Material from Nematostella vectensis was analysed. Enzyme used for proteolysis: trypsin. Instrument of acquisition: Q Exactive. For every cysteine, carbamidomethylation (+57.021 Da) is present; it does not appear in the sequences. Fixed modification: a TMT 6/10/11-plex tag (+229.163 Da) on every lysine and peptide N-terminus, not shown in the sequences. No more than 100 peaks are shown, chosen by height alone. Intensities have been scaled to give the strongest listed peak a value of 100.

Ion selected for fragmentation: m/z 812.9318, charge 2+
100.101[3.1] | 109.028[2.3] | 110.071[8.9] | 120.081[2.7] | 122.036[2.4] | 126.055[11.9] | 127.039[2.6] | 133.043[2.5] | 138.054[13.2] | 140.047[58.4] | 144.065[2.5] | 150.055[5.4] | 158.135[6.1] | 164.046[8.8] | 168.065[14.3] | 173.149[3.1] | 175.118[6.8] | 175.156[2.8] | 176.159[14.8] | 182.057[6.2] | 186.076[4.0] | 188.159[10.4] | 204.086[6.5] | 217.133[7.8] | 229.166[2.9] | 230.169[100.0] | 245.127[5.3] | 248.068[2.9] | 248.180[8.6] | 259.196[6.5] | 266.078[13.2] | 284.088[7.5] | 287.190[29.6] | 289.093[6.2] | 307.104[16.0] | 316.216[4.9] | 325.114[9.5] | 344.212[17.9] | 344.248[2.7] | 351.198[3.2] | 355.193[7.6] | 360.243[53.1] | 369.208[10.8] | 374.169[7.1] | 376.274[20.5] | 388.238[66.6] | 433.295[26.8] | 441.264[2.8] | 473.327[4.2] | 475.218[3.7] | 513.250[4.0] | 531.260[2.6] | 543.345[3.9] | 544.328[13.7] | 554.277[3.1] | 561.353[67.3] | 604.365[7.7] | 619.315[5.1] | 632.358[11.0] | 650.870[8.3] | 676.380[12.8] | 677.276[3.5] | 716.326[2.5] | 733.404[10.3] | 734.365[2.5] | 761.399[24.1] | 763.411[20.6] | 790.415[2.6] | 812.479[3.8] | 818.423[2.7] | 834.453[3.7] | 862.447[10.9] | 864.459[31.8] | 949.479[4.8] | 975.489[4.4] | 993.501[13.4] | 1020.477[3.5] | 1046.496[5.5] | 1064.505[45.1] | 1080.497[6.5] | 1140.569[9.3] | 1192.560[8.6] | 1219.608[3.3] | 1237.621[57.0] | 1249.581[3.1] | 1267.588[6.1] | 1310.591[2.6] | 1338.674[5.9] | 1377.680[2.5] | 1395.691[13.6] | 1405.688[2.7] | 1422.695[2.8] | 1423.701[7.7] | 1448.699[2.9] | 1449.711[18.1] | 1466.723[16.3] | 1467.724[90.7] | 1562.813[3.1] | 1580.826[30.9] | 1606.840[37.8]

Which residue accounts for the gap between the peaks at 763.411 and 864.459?
The interval measures 101.048 and matches threonine (T), residue mass 101.048.

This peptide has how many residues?
11 amino acid residues.

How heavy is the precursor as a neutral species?
The m/z less the proton mass (1.00728), all multiplied by 2, is 1623.849 Da.

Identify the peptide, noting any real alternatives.
GTPFETSDQGK
Confidence in the match: 0.99

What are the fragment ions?
120.081,imm(F)
217.133,int(PF-CO)
230.169,cleaved tag
245.127,int(PF)
259.196,a1
287.190,b1
360.243,a2
374.169,int(PFE)
376.274,y1
388.238,b2
433.295,y2
475.218,int(TPFE)
543.345,y3-H2O
544.328,y3-NH3
561.353,y3
604.365,a4
619.315,y9²⁺
632.358,b4
676.380,y4
677.276,int(PFETSD)
733.404,a5
761.399,b5
763.411,y5
834.453,a6
862.447,b6
864.459,y6
949.479,b7
975.489,y7-H2O
993.501,y7
1046.496,b8-H2O
1064.505,b8
1140.569,y8
1192.560,b9
1219.608,y9-H2O
1237.621,y9
1249.581,b10
1338.674,y10

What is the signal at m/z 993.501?
m/z 993.501 is y7: the last 7 residues (ETSDQGK), charge 1+.

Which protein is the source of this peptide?
ORM1-like protein (NEMVEDRAFT_v1g241507, A7RY87), residues 69 to 79; number of other genes with the same peptide: 1.

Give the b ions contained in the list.
b1, b2, b4, b5, b6, b7, b8, b9 and b10.